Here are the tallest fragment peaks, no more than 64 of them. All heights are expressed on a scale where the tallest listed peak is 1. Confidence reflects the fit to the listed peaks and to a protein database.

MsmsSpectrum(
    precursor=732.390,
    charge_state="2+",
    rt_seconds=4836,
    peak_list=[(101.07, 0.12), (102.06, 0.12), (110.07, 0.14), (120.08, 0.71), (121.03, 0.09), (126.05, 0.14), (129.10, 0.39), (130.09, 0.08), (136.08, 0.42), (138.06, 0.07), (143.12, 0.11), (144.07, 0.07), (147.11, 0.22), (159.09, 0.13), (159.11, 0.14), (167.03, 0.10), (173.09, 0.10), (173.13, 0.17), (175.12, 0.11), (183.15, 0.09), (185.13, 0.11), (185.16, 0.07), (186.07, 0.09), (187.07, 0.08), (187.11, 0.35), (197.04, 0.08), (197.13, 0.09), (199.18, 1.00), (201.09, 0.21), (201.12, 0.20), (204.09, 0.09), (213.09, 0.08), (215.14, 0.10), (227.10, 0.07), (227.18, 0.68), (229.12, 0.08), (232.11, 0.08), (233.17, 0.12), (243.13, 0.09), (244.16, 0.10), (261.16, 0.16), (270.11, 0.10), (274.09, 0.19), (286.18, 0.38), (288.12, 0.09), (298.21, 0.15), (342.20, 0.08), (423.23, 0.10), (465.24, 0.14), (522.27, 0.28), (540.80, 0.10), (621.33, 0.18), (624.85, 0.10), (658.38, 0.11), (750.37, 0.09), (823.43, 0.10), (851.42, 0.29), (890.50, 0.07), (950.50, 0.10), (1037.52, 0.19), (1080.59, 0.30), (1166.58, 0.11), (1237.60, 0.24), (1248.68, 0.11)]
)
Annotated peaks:
ion	m/z
immonium E	102.06
immonium F	120.08
y1-H2O	129.10
y1-NH3	130.09
y1	147.11
internal SV-CO	159.11
internal AE-CO	173.09
internal VT-CO	173.13
internal LA	185.13
internal SV	187.11
a2	199.18
internal AE	201.09
internal VT	201.12
b2	227.18
internal EV	229.12
y2	261.16
internal AES-H2O	270.11
internal AES	288.12
b3	298.21
y4	465.24
y5	522.27
y6	621.33
y7	750.37
y8	851.42
y10	1037.52
y11	1166.58
y12	1237.60
Best candidate: LLAESVTEVGGFNK (very strong)
Calculated mass: 1462.7668 Da
Matched intensity: 60%
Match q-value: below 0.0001
Species: Danio rerio
Order taken from the database: S5-V6, G11-F12

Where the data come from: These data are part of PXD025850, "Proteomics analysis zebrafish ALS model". In terms of species, the sample is from Danio rerio. The enzyme used for digestion was trypsin. The spectra were recorded on Q Exactive.